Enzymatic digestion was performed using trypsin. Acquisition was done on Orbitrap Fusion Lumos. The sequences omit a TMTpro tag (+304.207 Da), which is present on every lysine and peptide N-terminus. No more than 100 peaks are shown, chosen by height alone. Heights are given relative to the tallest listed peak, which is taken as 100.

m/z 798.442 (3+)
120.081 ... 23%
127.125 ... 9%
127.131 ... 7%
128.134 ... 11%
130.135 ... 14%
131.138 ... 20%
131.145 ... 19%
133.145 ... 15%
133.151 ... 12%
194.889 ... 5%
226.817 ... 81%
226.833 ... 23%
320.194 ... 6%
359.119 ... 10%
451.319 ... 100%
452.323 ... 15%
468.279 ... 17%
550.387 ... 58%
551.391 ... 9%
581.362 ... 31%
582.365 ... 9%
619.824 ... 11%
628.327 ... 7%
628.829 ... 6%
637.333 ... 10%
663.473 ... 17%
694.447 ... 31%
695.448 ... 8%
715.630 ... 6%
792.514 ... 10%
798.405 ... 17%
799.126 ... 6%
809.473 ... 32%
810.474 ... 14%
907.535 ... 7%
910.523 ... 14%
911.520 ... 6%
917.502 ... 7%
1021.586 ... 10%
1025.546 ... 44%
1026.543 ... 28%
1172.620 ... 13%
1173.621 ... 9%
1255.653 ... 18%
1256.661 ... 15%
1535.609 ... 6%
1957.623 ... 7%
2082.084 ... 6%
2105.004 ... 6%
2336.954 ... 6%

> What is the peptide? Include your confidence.
YLLDTDFTVNDELVK
ID confidence: confident, 99%

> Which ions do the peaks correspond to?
{"451.319": "y1", "550.387": "y2", "663.473": "y3", "792.514": "y4", "907.535": "y5", "1021.586": "y6", "468.279": "b1", "581.362": "b2", "694.447": "b3", "809.473": "b4", "910.523": "b5", "1025.546": "b6", "1172.620": "b7", "1255.653": "b8-H2O", "359.119": "int. NDE", "120.081": "F immonium", "127.125": "reporter ion", "127.131": "reporter ion", "128.134": "reporter ion", "130.135": "reporter ion", "131.138": "reporter ion", "131.145": "reporter ion", "133.145": "reporter ion", "133.151": "reporter ion", "452.323": "y1 13C", "551.391": "y2 13C", "582.365": "b2 13C", "695.448": "b3 13C", "810.474": "b4 13C", "911.520": "b5 13C", "1026.543": "b6 13C", "1173.621": "b7 13C", "1256.661": "b8-H2O 13C"}

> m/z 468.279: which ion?
The ion at m/z 468.279 is b1, corresponding to the first residue (Y), charge 1+.

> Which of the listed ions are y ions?
y1, y2, y3, y4, y5 and y6.